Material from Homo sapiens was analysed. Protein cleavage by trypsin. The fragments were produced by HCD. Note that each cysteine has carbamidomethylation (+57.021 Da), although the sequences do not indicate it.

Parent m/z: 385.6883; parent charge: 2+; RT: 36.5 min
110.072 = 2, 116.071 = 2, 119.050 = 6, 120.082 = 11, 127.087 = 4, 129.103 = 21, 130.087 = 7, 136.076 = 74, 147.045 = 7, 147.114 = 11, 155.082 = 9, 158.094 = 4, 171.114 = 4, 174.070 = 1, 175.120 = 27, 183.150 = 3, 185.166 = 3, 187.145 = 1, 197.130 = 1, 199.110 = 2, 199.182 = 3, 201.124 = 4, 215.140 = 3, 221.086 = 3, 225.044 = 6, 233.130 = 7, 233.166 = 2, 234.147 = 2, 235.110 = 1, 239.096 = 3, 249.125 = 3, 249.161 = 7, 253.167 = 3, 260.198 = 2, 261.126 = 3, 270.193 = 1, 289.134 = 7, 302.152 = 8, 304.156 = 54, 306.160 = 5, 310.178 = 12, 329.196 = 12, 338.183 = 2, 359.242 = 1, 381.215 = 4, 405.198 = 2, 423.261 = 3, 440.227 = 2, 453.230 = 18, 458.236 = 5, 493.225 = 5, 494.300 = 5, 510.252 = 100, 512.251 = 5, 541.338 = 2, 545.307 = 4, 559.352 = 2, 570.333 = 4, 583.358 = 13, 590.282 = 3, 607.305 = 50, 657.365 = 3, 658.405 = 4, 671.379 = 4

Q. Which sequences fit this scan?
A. YPGFMR [99%]

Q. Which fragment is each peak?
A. 510.25 y4, 136.08 imm(Y), 304.16 y5^2, 607.31 y5, 175.12 y1, 453.23 y3, 120.08 imm(F), 155.08 int(PG), 302.15 int(PGF), 233.13 a2, 289.13 y2-NH3, 306.16 y2, 493.23 y4-NH3, 127.09 int(PG-CO), 158.09 y1-NH3, 590.28 y5-NH3, 261.13 b2

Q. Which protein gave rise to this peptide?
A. Serrate RNA effector molecule homolog (SRRT, Q9BXP5), residues 444 to 449.

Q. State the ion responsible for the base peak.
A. That's y4 at m/z 510.252, in other words the last 4 residues (GFMR), charge 1+.

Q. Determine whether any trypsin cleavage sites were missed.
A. No missed sites.